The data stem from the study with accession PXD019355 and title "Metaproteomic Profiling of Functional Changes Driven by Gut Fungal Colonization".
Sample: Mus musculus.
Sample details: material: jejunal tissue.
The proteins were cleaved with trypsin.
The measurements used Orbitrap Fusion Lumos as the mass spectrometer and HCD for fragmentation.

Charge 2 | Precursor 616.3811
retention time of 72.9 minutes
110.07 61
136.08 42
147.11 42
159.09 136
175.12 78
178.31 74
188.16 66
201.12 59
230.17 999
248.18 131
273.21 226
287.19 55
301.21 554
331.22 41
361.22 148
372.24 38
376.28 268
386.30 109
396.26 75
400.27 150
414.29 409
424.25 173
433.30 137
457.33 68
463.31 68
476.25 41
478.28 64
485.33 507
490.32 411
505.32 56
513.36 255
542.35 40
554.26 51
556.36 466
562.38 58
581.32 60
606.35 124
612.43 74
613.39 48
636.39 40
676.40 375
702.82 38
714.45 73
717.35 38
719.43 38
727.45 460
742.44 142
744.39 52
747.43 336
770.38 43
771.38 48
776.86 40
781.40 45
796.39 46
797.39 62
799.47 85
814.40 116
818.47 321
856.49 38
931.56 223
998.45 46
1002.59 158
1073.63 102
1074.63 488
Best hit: (tmt)-ALAAWGGK(tmt) (prob. 99%)
Matched intensity: 59%
Bond coverage: 7 of 7
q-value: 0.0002
Protein's organism: Mus musculus
Measured neutral mass: 1230.748 Da
Specificity: one end was not made by the enzyme
Order not shown by the fragments: none
Interpreted peaks:
whole tag	230.17
b1	301.21
b3	485.33
b4	556.36
y3	490.32
b2	414.29
y4	676.40
y5	747.43
y6	818.47
y1	376.28
a1	273.21
y7	931.56
b5	742.44
y2	433.30
Imm-W	159.09
a2	386.30
b6	799.47
a5	714.45
a3	457.33
b7	856.49